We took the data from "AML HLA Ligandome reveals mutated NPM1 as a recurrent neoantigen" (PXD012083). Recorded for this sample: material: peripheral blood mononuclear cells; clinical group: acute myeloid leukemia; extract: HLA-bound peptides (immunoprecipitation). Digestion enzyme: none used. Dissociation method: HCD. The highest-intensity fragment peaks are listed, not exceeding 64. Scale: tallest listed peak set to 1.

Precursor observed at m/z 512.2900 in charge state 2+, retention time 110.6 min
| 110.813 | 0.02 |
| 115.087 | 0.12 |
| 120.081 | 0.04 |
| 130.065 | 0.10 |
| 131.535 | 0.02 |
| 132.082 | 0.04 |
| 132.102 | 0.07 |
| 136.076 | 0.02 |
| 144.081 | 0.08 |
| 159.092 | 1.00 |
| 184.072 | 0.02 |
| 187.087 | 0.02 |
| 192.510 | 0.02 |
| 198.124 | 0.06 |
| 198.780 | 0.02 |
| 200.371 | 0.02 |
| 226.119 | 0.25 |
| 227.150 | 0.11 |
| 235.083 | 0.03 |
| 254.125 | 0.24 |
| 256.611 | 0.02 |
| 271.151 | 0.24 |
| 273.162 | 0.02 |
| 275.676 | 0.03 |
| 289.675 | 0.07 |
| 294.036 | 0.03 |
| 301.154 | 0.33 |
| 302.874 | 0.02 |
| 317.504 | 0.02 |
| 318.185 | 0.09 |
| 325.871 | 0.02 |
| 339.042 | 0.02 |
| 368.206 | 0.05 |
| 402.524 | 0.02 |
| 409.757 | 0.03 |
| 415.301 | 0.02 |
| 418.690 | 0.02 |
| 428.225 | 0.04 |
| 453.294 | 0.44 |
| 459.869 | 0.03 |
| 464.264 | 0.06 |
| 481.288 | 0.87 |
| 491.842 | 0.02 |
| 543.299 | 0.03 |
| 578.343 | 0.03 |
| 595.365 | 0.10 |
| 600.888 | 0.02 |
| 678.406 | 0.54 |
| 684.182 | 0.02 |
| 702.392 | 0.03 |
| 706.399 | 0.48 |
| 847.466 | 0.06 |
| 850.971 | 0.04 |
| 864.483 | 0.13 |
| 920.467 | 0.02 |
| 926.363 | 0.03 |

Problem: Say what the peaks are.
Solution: 159.092 imm(W) | 481.288 b4 | 678.406 a6 | 706.399 b6 | 453.294 a4 | 226.119 PQ internal | 271.151 b2 | 254.125 b2-NH3 | 318.185 y2 | 132.102 y1 | 289.675 b5++ | 464.264 b4-NH3 | 198.124 PQ-CO internal | 368.206 b3 | 578.343 b5 | 543.299 y4

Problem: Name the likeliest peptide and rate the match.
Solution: NRPIPQWI, 99%

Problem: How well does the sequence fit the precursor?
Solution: The theoretical m/z is 512.2904, which gives an error of -0.7 ppm.

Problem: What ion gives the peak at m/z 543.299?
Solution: The peak at m/z 543.299 is assigned to y4, which represents the last 4 residues (PQWI), charge 1+.